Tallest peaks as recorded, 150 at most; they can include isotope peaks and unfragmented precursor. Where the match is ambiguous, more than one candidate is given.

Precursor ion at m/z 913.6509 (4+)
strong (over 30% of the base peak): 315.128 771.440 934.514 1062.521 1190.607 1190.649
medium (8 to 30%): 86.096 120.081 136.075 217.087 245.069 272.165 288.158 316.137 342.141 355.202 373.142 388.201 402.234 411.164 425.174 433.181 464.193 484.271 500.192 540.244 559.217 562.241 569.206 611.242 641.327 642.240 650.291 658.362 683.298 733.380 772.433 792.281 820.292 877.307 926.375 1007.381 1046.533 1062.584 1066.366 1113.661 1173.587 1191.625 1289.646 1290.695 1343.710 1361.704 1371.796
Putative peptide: AQDFYNWPDESFDEMDSTLAVQQYIQQNIR (tentative)
Observed mass: 3650.574 Da
Peaks accounted for: {"86.096": "Imm-L/I", "120.081": "Imm-F", "136.075": "Imm-Y", "315.128": "b3+", "464.193": "internal-YNW", "641.327": "y5-NH3+", "658.362": "y5+", "771.440": "y6+", "934.514": "y7+", "1062.584": "y8+", "1173.587": "y9-NH3+", "1190.607": "y9+", "1343.710": "y11-NH3+"}

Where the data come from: The biological material was derived from Homo sapiens. Experimental condition: strain: 201B7 induced pluripotent stem cell line (passage 32); material: cell lysate tryptic digest. Cleaved with trypsin. Instrument | TripleTOF 5600.